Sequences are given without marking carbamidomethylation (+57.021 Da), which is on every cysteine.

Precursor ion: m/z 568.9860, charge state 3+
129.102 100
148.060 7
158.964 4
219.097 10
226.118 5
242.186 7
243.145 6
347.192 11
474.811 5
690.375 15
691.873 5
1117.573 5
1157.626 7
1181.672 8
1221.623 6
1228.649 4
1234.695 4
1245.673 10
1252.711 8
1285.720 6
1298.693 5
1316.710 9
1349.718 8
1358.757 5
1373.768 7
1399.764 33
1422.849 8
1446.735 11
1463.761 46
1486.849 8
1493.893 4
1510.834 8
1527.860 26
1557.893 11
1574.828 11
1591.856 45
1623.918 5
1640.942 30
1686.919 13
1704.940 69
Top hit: IKNKM[Oxidation]QQKSQKKAE
Estimated probability: 0.99
Chemical formula: C71H129N23O23S
Precursor error: +0.5 ppm
Explained intensity: 59%
Bond coverage: 8 of 13
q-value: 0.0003
Protein match: Calcyclin-binding protein (CACYBP, Q9HB71)
Location: 40-53
Protein's organism: Homo sapiens
Neutral mass: 1703.936 Da
Ion assignments: 148.060 (y1 +E) | 219.097 (y2 +A) | 347.192 (y3 +K) | 690.375 (y6 +SQK) | 1221.623 (y10) | 1349.718 (y11 +K) | 1463.761 (y12 +N) | 1591.856 (y13 +K) | 242.186 (b2 +IK) | 1358.757 (b11) | 1486.849 (b12 +K) | 1557.893 (b13 +A) | 1157.626 (y10-CH4SO) | 1285.720 (y11-CH4SO) | 1399.764 (y12-CH4SO) | 1446.735 (y12-NH3) | 1527.860 (y13-CH4SO) | 1574.828 (y13-NH3) | 1422.849 (b12-CH4SO) | 1493.893 (b13-CH4SO) | 1704.940 (prec)

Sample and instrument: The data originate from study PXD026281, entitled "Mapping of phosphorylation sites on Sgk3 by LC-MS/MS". This sample is of Homo sapiens origin. Recorded for this sample: strain: HEK 293T cells (expression host); material: purified recombinant Sgk3 protein; extract: GluC digest. Proteolysis was carried out with Glu-C. Mass spectrometer used: Q Exactive. Peaks come from MaxQuant's processed lists, in which most multiply charged fragments are given as 1+.